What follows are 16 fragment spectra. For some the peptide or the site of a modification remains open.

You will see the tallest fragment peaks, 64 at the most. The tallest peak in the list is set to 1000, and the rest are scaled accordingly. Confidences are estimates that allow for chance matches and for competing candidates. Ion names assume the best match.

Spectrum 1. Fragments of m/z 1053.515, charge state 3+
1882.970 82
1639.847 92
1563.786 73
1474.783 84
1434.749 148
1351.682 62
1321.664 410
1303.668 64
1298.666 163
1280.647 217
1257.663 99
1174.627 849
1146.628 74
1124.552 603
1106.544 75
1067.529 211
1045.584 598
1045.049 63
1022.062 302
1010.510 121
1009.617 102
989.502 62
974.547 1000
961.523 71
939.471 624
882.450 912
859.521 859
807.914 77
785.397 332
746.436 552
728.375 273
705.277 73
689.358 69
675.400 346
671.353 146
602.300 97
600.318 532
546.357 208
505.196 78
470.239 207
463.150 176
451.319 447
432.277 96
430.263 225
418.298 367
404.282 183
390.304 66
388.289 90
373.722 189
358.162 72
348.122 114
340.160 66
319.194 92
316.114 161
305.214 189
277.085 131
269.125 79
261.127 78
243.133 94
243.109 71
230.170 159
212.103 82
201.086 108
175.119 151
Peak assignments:
- int. EA, 201.086
- int. GPG, 212.103
- int. GGAG, 243.109
- int. LE, 243.133
- int. M[+15.9949]L, 261.127
- int. GPGG, 269.125
- int. EM[+15.9949], 277.085
- tag ion, 305.214
- int. DAE, 316.114
- int. AEM[+15.9949], 348.122
- int. LED, 358.162
- a1, 390.304
- b1, 418.298
- y1, 451.319
- int. DAEM[+15.9949], 463.150
- y7++, 470.239
- int. M[+15.9949]LED, 505.196
- b2, 546.357
- y2, 600.318
- y3, 671.353
- b3, 675.400
- y4, 728.375
- b4, 746.436
- y5, 785.397
- b5, 859.521
- y6, 882.450
- y7, 939.471
- b6, 974.547
- y8, 1010.510
- b7, 1045.584
- y9, 1067.529
- y10, 1124.552
- a8, 1146.628
- b8, 1174.627
- b9-CH4SO, 1257.663
- y12, 1280.647
- b9, 1321.664
- y13, 1351.682
- b10, 1434.749
- b11, 1563.786
Suggested sequence: [+304.2071]-LQEALDAEM[+15.9949]LEDEAGVGGAGPGGAC[+45.9877]K[+304.2071]
Confidence in the match: 90%
Runners-up: none close

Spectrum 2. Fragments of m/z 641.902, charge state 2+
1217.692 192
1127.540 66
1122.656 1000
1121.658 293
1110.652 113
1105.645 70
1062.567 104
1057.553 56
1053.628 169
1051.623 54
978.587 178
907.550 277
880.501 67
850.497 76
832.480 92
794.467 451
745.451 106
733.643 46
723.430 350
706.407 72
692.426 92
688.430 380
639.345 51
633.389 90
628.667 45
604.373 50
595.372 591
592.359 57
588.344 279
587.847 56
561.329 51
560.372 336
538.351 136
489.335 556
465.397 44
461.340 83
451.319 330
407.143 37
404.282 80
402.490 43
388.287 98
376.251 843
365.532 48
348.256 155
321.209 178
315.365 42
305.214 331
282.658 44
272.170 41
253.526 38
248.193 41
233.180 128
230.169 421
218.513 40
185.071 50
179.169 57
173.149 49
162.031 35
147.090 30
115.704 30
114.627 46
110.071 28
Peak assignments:
- tag ion, 305.214
- a1, 348.256
- b1, 376.251
- y1, 451.319
- a2, 461.340
- b2, 489.335
- y2, 538.351
- b3, 560.372
- y3, 595.372
- parent-NH3++, 633.389
- b4, 688.430
- y4-NH3, 706.407
- y4, 723.430
- b5, 745.451
- y5, 794.467
- b6, 832.480
- y6, 907.550
Suggested sequence: [TMTpro]-AIAQGSK[TMTpro]
Confidence in the match: 99%
Runners-up: none close

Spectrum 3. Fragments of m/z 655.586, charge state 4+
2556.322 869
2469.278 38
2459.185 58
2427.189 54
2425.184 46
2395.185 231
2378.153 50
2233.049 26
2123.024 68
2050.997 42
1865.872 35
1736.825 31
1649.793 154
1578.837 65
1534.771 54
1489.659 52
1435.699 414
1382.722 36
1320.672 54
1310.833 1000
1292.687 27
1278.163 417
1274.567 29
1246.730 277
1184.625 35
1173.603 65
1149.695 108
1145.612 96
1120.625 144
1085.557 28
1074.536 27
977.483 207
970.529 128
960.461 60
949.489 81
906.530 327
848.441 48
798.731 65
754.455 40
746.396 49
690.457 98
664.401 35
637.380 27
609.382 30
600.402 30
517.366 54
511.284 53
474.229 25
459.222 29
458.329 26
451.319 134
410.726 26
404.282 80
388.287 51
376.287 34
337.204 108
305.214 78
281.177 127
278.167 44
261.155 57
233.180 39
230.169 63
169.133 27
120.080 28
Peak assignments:
- imm(F), 120.080
- tag ion, 305.214
- y1, 451.319
- int. PVFD, 459.222
- y3-CH4SO, 690.457
- y3, 754.455
- b4, 848.441
- y5-CH4SO, 906.530
- a5, 949.489
- b5-NH3, 960.461
- y5, 970.529
- b5, 977.483
- b6, 1074.536
- y6, 1085.557
- y7-CH4SO, 1120.625
- a7, 1145.612
- b7, 1173.603
- y7, 1184.625
- b8, 1320.672
- y9-CH4SO, 1382.722
- b9, 1435.699
- b10, 1534.771
- y11-CH4SO, 1578.837
- b11, 1649.793
- b12, 1736.825
- b13, 1865.872
Suggested sequence: [TMTpro]-EREEEPVFDVDSEM[Oxidation]RK[TMTpro]
Confidence in the match: 99%
Runners-up: none close

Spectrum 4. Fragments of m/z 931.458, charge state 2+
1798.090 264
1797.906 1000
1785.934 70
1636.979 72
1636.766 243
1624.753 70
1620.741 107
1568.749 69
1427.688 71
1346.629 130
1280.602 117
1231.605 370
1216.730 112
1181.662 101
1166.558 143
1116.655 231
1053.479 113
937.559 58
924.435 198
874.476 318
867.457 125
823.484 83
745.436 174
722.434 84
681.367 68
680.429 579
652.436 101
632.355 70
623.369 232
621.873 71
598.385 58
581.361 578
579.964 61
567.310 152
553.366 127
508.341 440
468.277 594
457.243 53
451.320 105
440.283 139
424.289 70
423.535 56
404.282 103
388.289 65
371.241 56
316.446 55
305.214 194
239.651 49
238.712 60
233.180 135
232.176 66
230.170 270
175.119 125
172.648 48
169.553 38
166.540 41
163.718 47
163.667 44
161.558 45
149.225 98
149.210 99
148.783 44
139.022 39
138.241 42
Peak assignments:
- y1, 175.119
- tag ion, 305.214
- y3-CH4SO, 371.241
- a1, 424.289
- b2, 567.310
- y5-CH4SO, 632.355
- y6-CH4SO, 745.436
- y7-CH4SO, 874.476
- b5, 924.435
- b6, 1053.479
- b7, 1166.558
- y10-CH4SO, 1231.605
- b8, 1280.602
- y11-CH4SO, 1346.629
- b9, 1427.688
Suggested sequence: [TMTpro]-FDNQDELNFLM[Oxidation]R
Confidence in the match: 90%
Runners-up: none close

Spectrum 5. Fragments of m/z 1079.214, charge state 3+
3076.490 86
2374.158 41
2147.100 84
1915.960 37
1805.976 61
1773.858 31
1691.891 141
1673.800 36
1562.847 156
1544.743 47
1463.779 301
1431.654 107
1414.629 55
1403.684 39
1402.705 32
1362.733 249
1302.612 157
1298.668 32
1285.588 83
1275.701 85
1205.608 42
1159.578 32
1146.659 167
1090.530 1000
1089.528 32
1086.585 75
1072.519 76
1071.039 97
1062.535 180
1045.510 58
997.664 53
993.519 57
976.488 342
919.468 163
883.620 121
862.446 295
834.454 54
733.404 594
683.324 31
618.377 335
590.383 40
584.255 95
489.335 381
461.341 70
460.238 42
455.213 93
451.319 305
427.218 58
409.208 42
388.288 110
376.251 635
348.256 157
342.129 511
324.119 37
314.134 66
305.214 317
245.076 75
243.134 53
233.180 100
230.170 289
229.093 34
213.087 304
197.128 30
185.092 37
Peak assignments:
- int. PD-CO, 185.092
- int. PD, 213.087
- int. GGN, 229.093
- int. IE, 243.134
- int. ED, 245.076
- tag ion, 305.214
- int. PDE-H2O, 324.119
- int. PDE, 342.129
- a1, 348.256
- b1, 376.251
- y1, 451.319
- int. PDEI, 455.213
- a2, 461.341
- b2, 489.335
- int. PDEIE, 584.255
- a3, 590.383
- b3, 618.377
- int. PDEIEV, 683.324
- b4, 733.404
- a5, 834.454
- b5, 862.446
- y2, 883.620
- b6, 919.468
- b7, 976.488
- y3, 997.664
- a8, 1062.535
- b8-H2O, 1072.519
- b8, 1090.530
- y4, 1146.659
- y5, 1275.701
- b10-NH3, 1285.588
- b10, 1302.612
- y6, 1362.733
- b11-NH3, 1414.629
- b11, 1431.654
- y7, 1463.779
- b12, 1544.743
- y8, 1562.847
- y9, 1691.891
Suggested sequence: [+304.2071]-AIEDEGGNPDEIEVTSEC[+45.9877]NK[+304.2071]K[+304.2071]
Confidence in the match: 90%
Runners-up: none close

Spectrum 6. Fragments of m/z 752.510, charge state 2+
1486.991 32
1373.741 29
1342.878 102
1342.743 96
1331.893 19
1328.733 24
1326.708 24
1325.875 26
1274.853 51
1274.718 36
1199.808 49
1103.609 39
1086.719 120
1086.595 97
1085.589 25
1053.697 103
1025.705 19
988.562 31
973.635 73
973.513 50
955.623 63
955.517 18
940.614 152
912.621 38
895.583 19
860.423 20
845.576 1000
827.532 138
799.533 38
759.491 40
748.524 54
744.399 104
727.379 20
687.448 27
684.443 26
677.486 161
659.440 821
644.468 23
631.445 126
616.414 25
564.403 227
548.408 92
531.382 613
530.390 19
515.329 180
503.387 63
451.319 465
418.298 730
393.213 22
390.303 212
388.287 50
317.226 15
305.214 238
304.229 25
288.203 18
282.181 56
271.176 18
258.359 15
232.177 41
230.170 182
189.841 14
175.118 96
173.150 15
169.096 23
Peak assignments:
- int. PA, 169.096
- int. PAL, 282.181
- tag ion, 305.214
- a1, 390.303
- b1, 418.298
- y1, 451.319
- a2, 503.387
- b2, 531.382
- y2, 564.403
- a3, 631.445
- b3, 659.440
- y3, 677.486
- y4, 748.524
- a5, 799.533
- b5, 827.532
- y5, 845.576
- a6, 912.621
- b6, 940.614
- y6, 973.635
- a7, 1025.705
- b7, 1053.697
- y7, 1086.719
Suggested sequence: [TMTpro]-LLQPALLK[TMTpro]
Confidence in the match: 95%
Runners-up: none close

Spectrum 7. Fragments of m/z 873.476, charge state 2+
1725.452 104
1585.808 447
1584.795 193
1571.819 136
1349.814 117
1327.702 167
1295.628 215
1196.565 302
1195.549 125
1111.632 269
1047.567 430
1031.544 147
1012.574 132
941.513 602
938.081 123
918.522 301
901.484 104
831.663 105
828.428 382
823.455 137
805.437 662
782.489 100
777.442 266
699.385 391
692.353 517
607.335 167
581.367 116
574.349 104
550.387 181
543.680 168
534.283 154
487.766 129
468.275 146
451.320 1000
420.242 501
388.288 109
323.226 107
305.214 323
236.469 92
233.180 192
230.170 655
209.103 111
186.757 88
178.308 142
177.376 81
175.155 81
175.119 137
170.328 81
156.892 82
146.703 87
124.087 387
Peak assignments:
- tag ion, 305.214
- b1, 420.242
- y1, 451.320
- b2, 534.283
- y2, 550.387
- a3, 607.335
- b4, 692.353
- y3, 699.385
- a5, 777.442
- b5, 805.437
- y4, 828.428
- b6, 918.522
- y5, 941.513
- b7, 1047.567
- b8, 1196.565
- b9, 1295.628
Suggested sequence: [+304.2071]-DNTGILEC[+45.9877]VK[+304.2071]
Confidence in the match: 90%
Runners-up: none close

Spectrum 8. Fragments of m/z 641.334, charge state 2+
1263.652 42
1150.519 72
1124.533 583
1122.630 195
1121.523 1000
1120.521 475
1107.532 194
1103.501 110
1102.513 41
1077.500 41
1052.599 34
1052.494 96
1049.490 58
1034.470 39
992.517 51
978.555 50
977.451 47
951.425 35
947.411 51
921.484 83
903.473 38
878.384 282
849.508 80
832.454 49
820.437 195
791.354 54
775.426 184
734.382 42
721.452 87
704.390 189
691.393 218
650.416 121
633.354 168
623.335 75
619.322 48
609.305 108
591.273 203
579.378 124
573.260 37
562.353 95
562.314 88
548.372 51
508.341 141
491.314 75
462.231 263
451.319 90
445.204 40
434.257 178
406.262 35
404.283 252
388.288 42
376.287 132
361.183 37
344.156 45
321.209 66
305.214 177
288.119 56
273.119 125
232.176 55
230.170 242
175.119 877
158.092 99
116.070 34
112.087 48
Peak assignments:
- imm(R-NH3), 112.087
- y1-NH3, 158.092
- y1, 175.119
- y2-NH3, 273.119
- int. SAE, 288.119
- tag ion, 305.214
- y3-NH3, 344.156
- y3, 361.183
- a1, 376.287
- b1, 404.283
- y4-NH3, 445.204
- y4, 462.231
- b2, 491.314
- b3, 562.353
- y5-H2O, 573.260
- y5, 591.273
- b4, 691.393
- y7, 791.354
- b5, 820.437
- y8, 878.384
- b6-H2O, 903.473
- b6, 921.484
- b7, 992.517
Suggested sequence: [TMTpro]-VSAEETADR
Confidence in the match: 99%
Runners-up: none close

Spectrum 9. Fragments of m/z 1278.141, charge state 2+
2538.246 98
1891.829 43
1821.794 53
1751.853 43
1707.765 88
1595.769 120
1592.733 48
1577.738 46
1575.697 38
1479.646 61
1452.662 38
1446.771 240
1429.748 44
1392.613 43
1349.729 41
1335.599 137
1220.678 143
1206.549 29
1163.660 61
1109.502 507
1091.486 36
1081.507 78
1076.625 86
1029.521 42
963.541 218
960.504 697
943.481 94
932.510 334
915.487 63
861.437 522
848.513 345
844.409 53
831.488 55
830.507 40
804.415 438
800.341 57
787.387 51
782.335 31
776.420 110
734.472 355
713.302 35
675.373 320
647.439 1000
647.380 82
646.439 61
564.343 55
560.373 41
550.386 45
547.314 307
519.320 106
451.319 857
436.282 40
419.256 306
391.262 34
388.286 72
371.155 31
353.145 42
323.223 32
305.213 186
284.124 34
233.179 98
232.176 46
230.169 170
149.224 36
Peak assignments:
- int. PEG, 284.124
- tag ion, 305.213
- int. PEGS, 371.155
- a1, 391.262
- b1, 419.256
- y1, 451.319
- a2, 519.320
- b2, 547.314
- y2, 550.386
- a3, 647.380
- y3, 647.439
- b3, 675.373
- y4, 734.472
- a4, 776.420
- b4-NH3, 787.387
- b4, 804.415
- y5-H2O, 830.507
- y5-NH3, 831.488
- b5-NH3, 844.409
- y5, 848.513
- b5, 861.437
- a6, 932.510
- b6-NH3, 943.481
- b6, 960.504
- y6, 963.541
- y7, 1076.625
- a7, 1081.507
- b7-H2O, 1091.486
- b7, 1109.502
- y8, 1163.660
- b8, 1206.549
- y9, 1220.678
- b9, 1335.599
- y10, 1349.729
- b10, 1392.613
- y11-NH3, 1429.748
- y11, 1446.771
- b11, 1479.646
- b12-NH3, 1575.697
- b12, 1592.733
- y12, 1595.769
- b13, 1707.765
- y14, 1751.853
- b14, 1821.794
Suggested sequence: [+304.2071]-NQQEGVC[+45.9877]PEGSIDNSPVK[+304.2071]
Confidence in the match: 90%
Runners-up: none close

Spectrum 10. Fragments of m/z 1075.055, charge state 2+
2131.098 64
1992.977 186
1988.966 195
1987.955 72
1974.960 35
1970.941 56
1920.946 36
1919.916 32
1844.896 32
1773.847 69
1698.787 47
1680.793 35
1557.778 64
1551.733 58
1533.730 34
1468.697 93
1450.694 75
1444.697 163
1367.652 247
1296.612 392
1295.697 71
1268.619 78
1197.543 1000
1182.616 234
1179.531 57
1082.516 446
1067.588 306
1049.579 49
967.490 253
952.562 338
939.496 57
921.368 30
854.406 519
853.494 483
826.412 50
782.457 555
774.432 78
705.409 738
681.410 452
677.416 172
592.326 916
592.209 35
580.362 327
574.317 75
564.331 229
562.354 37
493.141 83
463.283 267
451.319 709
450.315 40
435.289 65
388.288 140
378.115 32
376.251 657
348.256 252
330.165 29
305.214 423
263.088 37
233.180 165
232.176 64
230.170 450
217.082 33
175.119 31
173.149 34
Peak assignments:
- int. SE, 217.082
- int. IC[+45.9877], 263.088
- tag ion, 305.214
- int. SEI, 330.165
- a1, 348.256
- b1, 376.251
- int. C[+45.9877]LD, 378.115
- a2, 435.289
- y1, 451.319
- b2, 463.283
- int. C[+45.9877]LDD, 493.141
- y2-H2O, 562.354
- a3, 564.331
- b3-H2O, 574.317
- y2, 580.362
- b3, 592.326
- a4, 677.416
- y3, 681.410
- b4, 705.409
- y4, 782.457
- a5, 826.412
- y5, 853.494
- b5, 854.406
- a6, 939.496
- y6, 952.562
- b6, 967.490
- y7-H2O, 1049.579
- y7, 1067.588
- b7, 1082.516
- b8-H2O, 1179.531
- y8, 1182.616
- b8, 1197.543
- a9, 1268.619
- y9, 1295.697
- b9, 1296.612
- b10, 1367.652
- y10, 1444.697
- b11-H2O, 1450.694
- b11, 1468.697
- b12-H2O, 1551.733
- y11, 1557.778
- b13, 1698.787
- y13, 1773.847
Suggested sequence: [+304.2071]-ASEIC[+45.9877]LDDVATTEK[+304.2071]
Confidence in the match: 90%
Runners-up: none close

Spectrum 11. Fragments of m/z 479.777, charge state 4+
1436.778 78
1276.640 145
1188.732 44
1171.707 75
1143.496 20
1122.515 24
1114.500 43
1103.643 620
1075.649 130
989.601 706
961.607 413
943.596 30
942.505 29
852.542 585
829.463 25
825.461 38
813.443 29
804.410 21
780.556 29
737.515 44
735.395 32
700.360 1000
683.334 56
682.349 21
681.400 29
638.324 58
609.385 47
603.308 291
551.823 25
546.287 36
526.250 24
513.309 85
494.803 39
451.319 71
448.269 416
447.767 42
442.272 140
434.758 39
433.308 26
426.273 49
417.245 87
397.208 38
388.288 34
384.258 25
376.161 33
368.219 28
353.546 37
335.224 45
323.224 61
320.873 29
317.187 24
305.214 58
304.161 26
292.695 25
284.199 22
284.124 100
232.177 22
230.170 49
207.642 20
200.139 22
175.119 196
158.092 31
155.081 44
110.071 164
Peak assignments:
- imm(H), 110.071
- int. PG, 155.081
- y1-NH3, 158.092
- y1, 175.119
- int. PGE, 284.124
- y2, 304.161
- tag ion, 305.214
- int. IPGE, 397.208
- y3, 417.245
- int. PGELE, 526.250
- y4, 546.287
- y5, 603.308
- y6-H2O, 682.349
- y6-NH3, 683.334
- y6, 700.360
- b1, 737.515
- y7, 813.443
- b2, 852.542
- a3, 961.607
- b3, 989.601
- a4, 1075.649
- b4, 1103.643
Suggested sequence: [TMTpro]-K[TMTpro]DHNIPGELER
Confidence in the match: 99%
Runners-up: none close

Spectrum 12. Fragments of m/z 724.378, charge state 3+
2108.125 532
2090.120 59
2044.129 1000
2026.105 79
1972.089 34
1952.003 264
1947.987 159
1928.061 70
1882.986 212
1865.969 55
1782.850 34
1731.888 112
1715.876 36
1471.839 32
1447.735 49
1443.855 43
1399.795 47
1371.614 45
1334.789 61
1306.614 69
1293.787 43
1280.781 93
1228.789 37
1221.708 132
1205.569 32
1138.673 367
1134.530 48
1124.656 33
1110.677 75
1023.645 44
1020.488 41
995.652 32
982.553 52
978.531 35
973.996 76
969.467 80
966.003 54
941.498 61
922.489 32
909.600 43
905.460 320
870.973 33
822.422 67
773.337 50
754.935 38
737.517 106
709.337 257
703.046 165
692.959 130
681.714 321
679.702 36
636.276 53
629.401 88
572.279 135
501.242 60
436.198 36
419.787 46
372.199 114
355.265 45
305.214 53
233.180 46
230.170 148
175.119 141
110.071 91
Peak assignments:
- imm(H), 110.071
- y1, 175.119
- tag ion, 305.214
- y3-CH4SO, 372.199
- b2++, 419.787
- y3, 436.198
- y4-CH4SO, 501.242
- y5-CH4SO, 572.279
- y5, 636.276
- parent-CH4SO+++, 703.046
- y6-CH4SO, 709.337
- b1, 737.517
- y6, 773.337
- y7-CH4SO, 822.422
- b3, 909.600
- a4, 995.652
- b4, 1023.645
- a5, 1110.677
- b5, 1138.673
- b6-CH4SO, 1221.708
- b7-CH4SO, 1334.789
Suggested sequence: [TMTpro]-K[TMTpro]TANDM[Oxidation]IHAENM[Oxidation]R
Confidence in the match: 90%
Runners-up: none close

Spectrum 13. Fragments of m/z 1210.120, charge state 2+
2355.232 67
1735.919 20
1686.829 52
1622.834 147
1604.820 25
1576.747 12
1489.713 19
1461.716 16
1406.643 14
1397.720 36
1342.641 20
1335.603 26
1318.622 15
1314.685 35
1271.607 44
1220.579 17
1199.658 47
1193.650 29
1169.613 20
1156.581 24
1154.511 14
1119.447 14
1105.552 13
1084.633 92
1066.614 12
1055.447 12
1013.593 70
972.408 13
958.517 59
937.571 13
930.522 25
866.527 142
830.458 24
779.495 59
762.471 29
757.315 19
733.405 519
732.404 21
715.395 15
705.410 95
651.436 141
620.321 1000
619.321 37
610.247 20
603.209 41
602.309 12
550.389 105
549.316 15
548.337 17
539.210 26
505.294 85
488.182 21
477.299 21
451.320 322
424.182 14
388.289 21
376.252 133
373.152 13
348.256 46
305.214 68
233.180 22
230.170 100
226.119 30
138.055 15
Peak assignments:
- int. PQ, 226.119
- tag ion, 305.214
- a1, 348.256
- int. PQM[Oxidation], 373.152
- b1, 376.252
- y1, 451.320
- a2, 477.299
- int. PQM[Oxidation]D, 488.182
- b2, 505.294
- y2, 550.389
- b3-H2O, 602.309
- int. PQM[Oxidation]DD, 603.209
- b3, 620.321
- y3, 651.436
- a4, 705.410
- b4-H2O, 715.395
- b4, 733.405
- y4-NH3, 762.471
- y4, 779.495
- b5, 830.458
- y5, 866.527
- a6, 930.522
- b6, 958.517
- y6, 1013.593
- y7-H2O, 1066.614
- y7, 1084.633
- b7, 1105.552
- b8-CH4SO, 1156.581
- y8, 1199.658
- b8, 1220.579
- b9-CH4SO, 1271.607
- y9, 1314.685
- b9, 1335.603
- b10-CH4SO, 1342.641
- y10-CH4SO, 1397.720
- b10, 1406.643
- y10, 1461.716
- b11-CH4SO, 1489.713
- b12-CH4SO, 1576.747
- y12-CH4SO, 1622.834
- y12, 1686.829
- y13-CH4SO, 1735.919
Suggested sequence: [TMTpro]-AEDIPQM[Oxidation]DDAFSQTVK[TMTpro]
Confidence in the match: 99%
Runners-up: none close

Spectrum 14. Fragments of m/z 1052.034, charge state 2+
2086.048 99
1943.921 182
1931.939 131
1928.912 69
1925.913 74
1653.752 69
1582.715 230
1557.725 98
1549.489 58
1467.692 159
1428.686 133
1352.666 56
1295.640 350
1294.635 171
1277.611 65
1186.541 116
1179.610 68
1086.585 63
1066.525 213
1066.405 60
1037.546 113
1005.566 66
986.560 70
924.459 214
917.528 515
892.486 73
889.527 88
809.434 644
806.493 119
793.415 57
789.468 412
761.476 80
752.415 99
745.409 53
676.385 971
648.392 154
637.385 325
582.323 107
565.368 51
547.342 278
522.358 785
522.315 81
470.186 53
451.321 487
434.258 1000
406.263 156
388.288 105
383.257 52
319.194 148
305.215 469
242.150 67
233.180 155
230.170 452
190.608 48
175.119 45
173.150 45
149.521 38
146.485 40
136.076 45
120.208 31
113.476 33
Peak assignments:
- int. LQ, 242.150
- tag ion, 305.215
- a1, 406.263
- b1, 434.258
- y1, 451.321
- y2, 522.358
- b2, 547.342
- y3, 637.385
- a3, 648.392
- b3, 676.385
- y4, 752.415
- a4, 761.476
- b4, 789.468
- y5, 809.434
- b5, 917.528
- y6, 924.459
- y7, 1037.546
- b6, 1066.525
- b7, 1179.610
- y8, 1186.541
- b8-NH3, 1277.611
- b8, 1294.635
Suggested sequence: [+304.2071]-ELELQC[+45.9877]LDGDDAK[+304.2071]
Confidence in the match: 90%
Runners-up: none close

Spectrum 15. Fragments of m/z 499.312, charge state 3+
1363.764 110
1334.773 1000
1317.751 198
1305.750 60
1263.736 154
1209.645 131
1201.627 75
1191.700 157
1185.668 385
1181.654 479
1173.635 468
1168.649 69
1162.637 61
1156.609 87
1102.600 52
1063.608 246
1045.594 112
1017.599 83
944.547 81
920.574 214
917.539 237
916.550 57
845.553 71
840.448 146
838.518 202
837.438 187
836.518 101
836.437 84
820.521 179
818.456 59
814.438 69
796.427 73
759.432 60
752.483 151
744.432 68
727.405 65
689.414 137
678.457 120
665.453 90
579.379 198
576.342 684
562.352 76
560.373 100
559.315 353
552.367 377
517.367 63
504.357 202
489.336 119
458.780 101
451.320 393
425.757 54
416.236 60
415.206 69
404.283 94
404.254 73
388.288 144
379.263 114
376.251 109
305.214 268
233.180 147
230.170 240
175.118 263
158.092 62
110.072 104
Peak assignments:
- y1-NH3, 158.092
- y1, 175.118
- y4++, 404.254
- b2, 560.373
- y3, 678.457
- b3, 689.414
- b4, 818.456
- y6-H2O, 1017.599
Suggested sequence: [TMTpro]-RVEEAK[TMTpro]R
Confidence in the match: 80%
Runners-up: [TMTpro]-ALAEEAK[TMTpro]R [5%]
The evidence is split between these peptides.

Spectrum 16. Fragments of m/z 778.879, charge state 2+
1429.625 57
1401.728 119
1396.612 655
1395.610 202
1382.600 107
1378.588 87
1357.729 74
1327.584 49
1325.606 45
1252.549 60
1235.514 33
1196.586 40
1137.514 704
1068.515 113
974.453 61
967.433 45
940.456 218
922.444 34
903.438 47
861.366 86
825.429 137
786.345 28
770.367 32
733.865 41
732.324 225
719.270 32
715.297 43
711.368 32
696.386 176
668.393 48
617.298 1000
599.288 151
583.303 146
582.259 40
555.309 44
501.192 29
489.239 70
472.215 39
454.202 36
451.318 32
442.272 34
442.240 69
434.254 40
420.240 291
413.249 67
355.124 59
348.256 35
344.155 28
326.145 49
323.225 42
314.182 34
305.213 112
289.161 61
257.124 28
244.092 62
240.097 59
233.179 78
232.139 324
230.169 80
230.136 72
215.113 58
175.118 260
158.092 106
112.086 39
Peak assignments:
- imm(R-NH3), 112.086
- y1-NH3, 158.092
- y1, 175.118
- y2-NH3, 215.113
- y2, 232.139
- int. DQ, 244.092
- int. QQ, 257.124
- tag ion, 305.213
- y3-NH3, 344.155
- b1, 420.240
- y4-NH3, 472.215
- y4, 489.239
- int. EDQQ, 501.192
- a2, 555.309
- b2, 583.303
- y5-H2O, 599.288
- y5, 617.298
- a3, 668.393
- b3, 696.386
- y6-NH3, 715.297
- y6, 732.324
- parent-NH3++, 770.367
- b4, 825.429
- y7, 861.366
- b5-H2O, 922.444
- b5, 940.456
- y8, 974.453
- b6, 1068.515
- y9, 1137.514
- b8, 1325.606
Suggested sequence: [TMTpro]-DYLEDQQEGR
Confidence in the match: 99%
Runners-up: none close

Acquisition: Source organism: Mus musculus. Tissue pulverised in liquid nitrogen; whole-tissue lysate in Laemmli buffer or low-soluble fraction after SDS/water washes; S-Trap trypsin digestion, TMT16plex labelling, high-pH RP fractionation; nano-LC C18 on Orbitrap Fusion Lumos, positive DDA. Proteolysis was carried out with trypsin. Spectra from Orbitrap Fusion Lumos.